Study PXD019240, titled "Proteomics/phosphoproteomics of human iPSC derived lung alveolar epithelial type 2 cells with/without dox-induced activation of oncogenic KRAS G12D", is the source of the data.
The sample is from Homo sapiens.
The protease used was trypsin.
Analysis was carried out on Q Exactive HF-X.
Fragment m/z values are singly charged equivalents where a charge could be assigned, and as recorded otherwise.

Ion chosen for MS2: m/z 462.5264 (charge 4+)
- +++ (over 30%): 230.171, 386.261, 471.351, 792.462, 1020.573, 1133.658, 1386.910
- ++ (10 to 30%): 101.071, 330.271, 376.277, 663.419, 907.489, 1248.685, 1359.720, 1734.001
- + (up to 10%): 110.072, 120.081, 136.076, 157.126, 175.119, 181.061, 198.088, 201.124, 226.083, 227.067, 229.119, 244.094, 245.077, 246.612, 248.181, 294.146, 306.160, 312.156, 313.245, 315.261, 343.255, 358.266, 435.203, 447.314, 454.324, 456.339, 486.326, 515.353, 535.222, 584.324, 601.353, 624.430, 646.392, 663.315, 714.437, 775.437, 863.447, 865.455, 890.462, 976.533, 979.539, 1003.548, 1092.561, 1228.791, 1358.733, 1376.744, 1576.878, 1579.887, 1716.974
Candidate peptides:
1. LK(tmt)QDILDEMRK(tmt)	very high
Monoisotopic mass: 1846.0752 Da | Source protein: Protein enabled homolog (ENAH, Q8N8S7) | Neutral mass: 1846.076 Da
Labelled peaks:
y1+: 376.277
y3+: 663.419
y4+: 792.462
y5+: 907.489
y6+: 1020.573
y7+: 1133.658
y8+: 1248.685
y9+: 1376.744
y10+: 1734.001
b2+: 471.351
b4+: 714.437
y1-H2O+: 358.266
y2-NH3+: 515.353
y3-NH3+: 646.392
y4-NH3+: 775.437
y5-NH3+: 890.462
y6-NH3+: 1003.548
y9-H2O+: 1358.733
y9-NH3+: 1359.720
y10-NH3+: 1716.974
b2-NH3+: 454.324
b8-NH3++: 584.324
int DI-CO: 201.124
int DE-H2O: 227.067
int DI: 229.119
int QD: 244.094
int DE: 245.077
int K(tmt)Q: 486.326
int K(tmt)QD: 601.353
immonium Q: 101.071
whole tag: 230.171